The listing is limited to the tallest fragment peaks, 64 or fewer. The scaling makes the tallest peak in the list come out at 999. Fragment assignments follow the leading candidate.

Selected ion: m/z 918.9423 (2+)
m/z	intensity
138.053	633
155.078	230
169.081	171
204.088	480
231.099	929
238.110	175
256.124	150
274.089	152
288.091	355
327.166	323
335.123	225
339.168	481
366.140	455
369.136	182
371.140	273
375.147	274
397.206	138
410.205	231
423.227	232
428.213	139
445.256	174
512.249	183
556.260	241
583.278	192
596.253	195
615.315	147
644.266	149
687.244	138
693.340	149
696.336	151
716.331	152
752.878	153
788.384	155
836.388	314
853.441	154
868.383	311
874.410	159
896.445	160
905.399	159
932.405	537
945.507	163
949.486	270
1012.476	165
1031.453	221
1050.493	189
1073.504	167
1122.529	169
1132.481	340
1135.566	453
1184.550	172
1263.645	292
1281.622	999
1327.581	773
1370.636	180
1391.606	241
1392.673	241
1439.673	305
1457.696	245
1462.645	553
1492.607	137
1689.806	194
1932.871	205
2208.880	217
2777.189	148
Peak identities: y5 at 583.278, y9 at 1012.476, y11 at 1184.550, y12 at 1281.622, b3 at 256.124, b4 at 327.166, b5 at 428.213, b6 at 556.260, b10 at 896.445, b14 at 1391.606, b14^2+ at 696.336, b15^2+ at 752.878, b16^2+ at 788.384, y6-H2O at 693.340, y12-H2O at 1263.645, y13-NH3 at 1392.673, y17-H2O^2+ at 874.410, b3-H2O at 238.110, b5-H2O at 410.205
Possible identities:
  APSATQPATAETQHIADQ (0.99)
Modified residues: none
Explained intensity: 26%
Bond coverage: 11 of 17
From protein: Cystatin-B (CSTB, P04080)
Location: 5-22
Species: Homo sapiens
Neutral mass: 1835.870 Da
Order not shown by the fragments: A1-S3, A8-T9, E11-Q13, D17-Q18

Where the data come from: The biological material was derived from Homo sapiens. Sample details: run type: fraction series; strain: IHW09093; material: HLA-homozygous B lymphoblastoid cells; medium: RPMI with 15% fetal bovine serum and sodium pyruvate; extract: HLA-DQ-bound peptides (SPVL3 antibody affinity eluate); fraction: RP-HPLC fraction 17. No enzymatic digestion preceded the measurement of these peptides. Tandem mass spectra were obtained on TripleTOF 5600.